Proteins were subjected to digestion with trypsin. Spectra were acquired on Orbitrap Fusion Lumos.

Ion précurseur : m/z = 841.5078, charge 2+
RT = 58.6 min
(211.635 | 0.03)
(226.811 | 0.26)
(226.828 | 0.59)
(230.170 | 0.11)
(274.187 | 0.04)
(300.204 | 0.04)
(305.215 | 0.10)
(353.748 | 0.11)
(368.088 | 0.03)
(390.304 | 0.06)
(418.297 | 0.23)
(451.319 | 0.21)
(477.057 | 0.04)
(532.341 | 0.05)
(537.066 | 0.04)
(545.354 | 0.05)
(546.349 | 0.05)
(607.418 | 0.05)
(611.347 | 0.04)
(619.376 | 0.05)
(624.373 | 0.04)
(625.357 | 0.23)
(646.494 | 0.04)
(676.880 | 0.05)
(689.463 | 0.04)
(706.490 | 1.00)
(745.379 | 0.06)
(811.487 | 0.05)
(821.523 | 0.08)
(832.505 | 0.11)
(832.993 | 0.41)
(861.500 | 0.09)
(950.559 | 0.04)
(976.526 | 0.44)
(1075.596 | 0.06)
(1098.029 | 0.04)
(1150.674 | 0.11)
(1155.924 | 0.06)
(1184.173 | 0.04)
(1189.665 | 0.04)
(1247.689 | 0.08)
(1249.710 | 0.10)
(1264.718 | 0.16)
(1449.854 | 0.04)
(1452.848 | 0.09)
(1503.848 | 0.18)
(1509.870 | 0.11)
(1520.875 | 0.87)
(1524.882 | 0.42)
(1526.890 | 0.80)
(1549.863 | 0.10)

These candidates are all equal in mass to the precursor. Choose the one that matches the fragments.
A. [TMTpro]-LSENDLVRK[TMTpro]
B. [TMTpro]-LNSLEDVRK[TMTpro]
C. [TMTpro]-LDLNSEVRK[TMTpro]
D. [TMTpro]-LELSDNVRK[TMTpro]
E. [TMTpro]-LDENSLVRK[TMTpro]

Pick B, [TMTpro]-LNSLEDVRK[TMTpro]. b and y ion matches: 7 for A, 13 for B, 7 for C, 7 for D and 7 for E.

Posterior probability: 99%
Explained peaks:
intact tag: 305.215
a1: 390.304
b1: 418.297
y1: 451.319
b2: 532.341
y2: 607.418
b3: 619.376
y3-NH3: 689.463
y3: 706.490
y4: 821.523
prec-H2O++: 832.505
prec-NH3++: 832.993
b5: 861.500
y5: 950.559
b6: 976.526
b7: 1075.596
y7: 1150.674
y8-NH3: 1247.689
y8: 1264.718